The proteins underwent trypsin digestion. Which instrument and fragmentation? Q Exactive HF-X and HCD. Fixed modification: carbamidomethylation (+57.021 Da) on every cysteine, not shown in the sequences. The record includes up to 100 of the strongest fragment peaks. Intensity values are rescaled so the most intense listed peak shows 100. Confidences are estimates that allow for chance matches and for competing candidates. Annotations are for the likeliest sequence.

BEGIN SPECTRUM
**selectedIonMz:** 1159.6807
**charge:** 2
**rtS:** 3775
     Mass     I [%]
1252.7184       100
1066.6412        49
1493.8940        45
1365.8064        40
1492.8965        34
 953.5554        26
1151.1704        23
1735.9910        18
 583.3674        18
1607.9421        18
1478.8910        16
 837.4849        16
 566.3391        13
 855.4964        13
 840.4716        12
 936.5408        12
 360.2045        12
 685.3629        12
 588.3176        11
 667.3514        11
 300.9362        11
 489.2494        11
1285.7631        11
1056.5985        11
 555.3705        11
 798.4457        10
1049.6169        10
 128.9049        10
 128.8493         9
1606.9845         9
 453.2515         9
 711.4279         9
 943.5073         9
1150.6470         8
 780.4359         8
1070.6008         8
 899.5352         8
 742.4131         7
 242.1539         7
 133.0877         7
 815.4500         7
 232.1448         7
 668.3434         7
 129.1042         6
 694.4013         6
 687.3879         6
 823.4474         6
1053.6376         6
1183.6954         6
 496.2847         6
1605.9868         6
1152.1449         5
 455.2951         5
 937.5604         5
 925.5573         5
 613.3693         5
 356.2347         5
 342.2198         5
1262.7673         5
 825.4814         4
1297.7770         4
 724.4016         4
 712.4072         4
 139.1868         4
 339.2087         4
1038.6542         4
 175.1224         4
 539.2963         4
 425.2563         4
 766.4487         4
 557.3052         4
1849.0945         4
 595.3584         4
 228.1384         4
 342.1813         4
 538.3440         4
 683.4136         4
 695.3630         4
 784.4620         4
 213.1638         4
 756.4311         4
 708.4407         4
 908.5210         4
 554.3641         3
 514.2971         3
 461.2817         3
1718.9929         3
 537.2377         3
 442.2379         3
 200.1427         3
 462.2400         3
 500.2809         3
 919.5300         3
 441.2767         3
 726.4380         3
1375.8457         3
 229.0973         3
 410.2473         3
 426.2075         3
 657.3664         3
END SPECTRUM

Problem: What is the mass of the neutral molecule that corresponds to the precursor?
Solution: Using (m/z − 1.00728) × 2, the mass is 2317.347 Da.

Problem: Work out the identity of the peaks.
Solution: 175.1224 = y1; 232.1448 = y2; 360.2045 = y3; 489.2494 = y4; 588.3176 = y5; 687.3879 = y6; 815.4500 = y7; 943.5073 = y8; 1056.5985 = y9; 1252.7184 = y11; 1365.8064 = y12; 683.4136 = y12^2+; 1478.8910 = y13; 1607.9421 = y14; 1735.9910 = y15; 1849.0945 = y16; 356.2347 = b3; 583.3674 = b5; 711.4279 = b6; 840.4716 = b7; 953.5554 = b8; 1066.6412 = b9; 1262.7673 = b11; 1375.8457 = b12; 339.2087 = b3-NH3; 453.2515 = b4-NH3; 566.3391 = b5-NH3; 694.4013 = b6-NH3; 823.4474 = b7-NH3; 1049.6169 = b9-NH3; 555.3705 = a5; 925.5573 = a8; 1151.1704 = precursor-NH3^2+; 200.1427 = internal IN-CO; 213.1638 = internal VL; 228.1384 = internal IN; 229.0973 = internal NN; 242.1539 = internal IQ; 342.1813 = internal INN

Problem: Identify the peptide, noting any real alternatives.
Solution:
1) KINNIQEILPVLQQVVEQGR	99%